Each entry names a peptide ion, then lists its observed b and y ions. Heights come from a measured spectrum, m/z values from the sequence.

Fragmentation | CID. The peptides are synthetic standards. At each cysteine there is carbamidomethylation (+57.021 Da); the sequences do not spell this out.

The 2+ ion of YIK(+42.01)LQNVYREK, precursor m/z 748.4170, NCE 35
(276.155,30) <y2>
(277.155,60) <b2>
(432.257,170) <y3>
(447.260,689) <b3>
(525.291,20) <y8++>
(532.792,40) <b8++>
(560.344,160) <b4>
(595.320,440) <y4>
(610.343,999) <y9++>
(666.885,190) <y10++>
(675.364,60) <b10++>
(688.403,50) <b5>
(694.388,190) <y5>
(802.446,40) <b6>
(808.431,500) <y6>
(901.514,140) <b7>
(936.490,709) <y7>
(1049.574,859) <y8>
(1064.578,40) <b8>
(1219.679,390) <y9>
(1220.679,210) <b9>
(1332.763,20) <y10>
(1349.721,170) <b10>

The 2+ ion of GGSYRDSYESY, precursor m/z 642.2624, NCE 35
(182.081,50) <y1>
(269.113,539) <y2>
(362.156,40) <b7++>
(398.156,60) <y3>
(443.688,40) <b8++>
(460.193,10) <y7++>
(508.209,140) <b9++>
(521.247,110) <b5>
(541.725,10) <y8++>
(551.725,999) <b10++>
(561.219,70) <y4>
(585.241,20) <y9++>
(636.274,30) <b6>
(723.306,120) <b7>
(763.278,40) <y6>
(886.369,360) <b8>
(919.379,40) <y7>
(1015.412,989) <b9>
(1082.443,20) <y8>
(1102.444,320) <b10>

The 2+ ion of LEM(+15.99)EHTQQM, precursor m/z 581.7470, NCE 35
(243.134,80) <b2>
(278.117,100) <y2>
(390.169,30) <b3>
(406.175,20) <y3>
(443.192,70) <b7++>
(460.684,20) <y7++>
(507.223,999) <y4>
(519.212,30) <b4>
(525.205,30) <y8++>
(644.282,40) <y5>
(656.271,80) <b5>
(757.319,60) <b6>
(773.325,30) <y6>
(885.377,340) <b7>
(920.360,140) <y7>
(1013.436,100) <b8>

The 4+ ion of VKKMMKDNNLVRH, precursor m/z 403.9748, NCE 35
(156.077,90) <y1>
(175.448,20) <y4+++>
(206.127,30) <y3++>
(228.171,50) <b2>
(262.669,80) <y4++>
(309.677,10) <b5++>
(312.178,270) <y2>
(319.690,20) <y5++>
(325.842,50) <b8+++>
(332.518,20) <y8+++>
(356.266,20) <b3>
(363.856,40) <b9+++>
(373.724,60) <b6++>
(376.712,50) <y6++>
(411.246,999) <y3>
(419.878,70) <y10+++>
(431.238,40) <b7++>
(434.225,70) <y7++>
(462.576,210) <y11+++>
(487.306,569) <b4>
(488.259,120) <b8++>
(498.273,80) <y8++>
(505.275,699) <y12+++>
(524.330,100) <y4>
(545.281,669) <b9++>
(563.793,40) <y9++>
(601.823,220) <b10++>
(618.347,20) <b5>
(629.313,140) <y10++>
(651.357,10) <b11++>
(693.361,40) <y11++>

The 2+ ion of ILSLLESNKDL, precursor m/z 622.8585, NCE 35
(227.175,80) <b2>
(247.129,90) <y2>
(314.207,50) <b3>
(375.224,20) <y3>
(409.716,80) <y7++>
(427.292,70) <b4>
(489.267,50) <y4>
(499.798,20) <b9++>
(509.774,30) <y9++>
(540.376,110) <b5>
(557.311,999) <b10++>
(566.316,30) <y10++>
(576.299,170) <y5>
(669.418,80) <b6>
(705.341,240) <y6>
(756.450,30) <b7>
(818.425,170) <y7>
(870.493,40) <b8>
(931.509,60) <y8>
(998.588,230) <b9>
(1018.542,310) <y9>
(1113.615,240) <b10>
(1131.626,30) <y10>

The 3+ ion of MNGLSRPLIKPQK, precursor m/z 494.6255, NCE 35
(246.091,60) <b2>
(303.112,20) <b3>
(330.168,10) <b6++>
(372.224,40) <y3>
(412.274,40) <y7++>
(416.196,10) <b4>
(435.237,20) <b8++>
(533.840,240) <y9++>
(590.382,110) <y10++>
(613.403,20) <y5>
(618.893,999) <y11++>
(659.329,170) <b6>
(668.382,160) <b12++>
(675.914,699) <y12++>
(823.540,20) <y7>

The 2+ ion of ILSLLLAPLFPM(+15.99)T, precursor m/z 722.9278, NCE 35
(267.101,20) <y2>
(314.207,20) <b3>
(364.154,979) <y3>
(427.292,40) <b4>
(511.222,250) <y4>
(540.376,170) <b5>
(624.306,70) <y5>
(653.460,779) <b6>
(724.497,20) <b7>
(792.396,999) <y7>
(821.549,10) <b8>
(905.480,110) <y8>
(934.634,100) <b9>
(1018.564,30) <y9>
(1081.702,519) <b10>

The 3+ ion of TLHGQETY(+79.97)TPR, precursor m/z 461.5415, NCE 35
(175.119,120) <y1>
(187.113,190) <y3++>
(215.139,110) <b2>
(269.143,30) <b5++>
(272.172,390) <y2>
(308.628,50) <y4++>
(333.664,220) <b6++>
(352.198,210) <b3>
(359.152,679) <y5++>
(373.219,460) <y3>
(384.188,859) <b7++>
(409.219,90) <b4>
(423.673,100) <y6++>
(487.703,120) <y7++>
(505.703,150) <b8++>
(516.213,40) <y8++>
(537.278,230) <b5>
(556.226,40) <b9++>
(584.743,280) <y9++>
(604.753,20) <b10++>
(616.249,999) <y4>
(641.285,70) <y10++>
(666.321,320) <b6>
(717.297,320) <y5>
(767.368,50) <b7>
(846.339,20) <y6>
(1010.398,10) <b8>

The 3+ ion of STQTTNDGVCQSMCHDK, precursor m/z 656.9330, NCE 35
(389.155,12) <y6++>
(418.193,37) <b4>
(519.241,25) <b5>
(533.199,74) <y8++>
(582.733,247) <y9++>
(611.244,148) <y10++>
(633.284,49) <b6>
(668.758,25) <y11++>
(725.779,210) <y12++>
(776.303,382) <y13++>
(777.302,123) <y6>
(826.827,999) <y14++>
(854.330,12) <b15++>
(890.856,666) <y15++>
(904.401,12) <b9>
(905.360,12) <y7>
(911.843,37) <b16++>
(1065.391,12) <y8>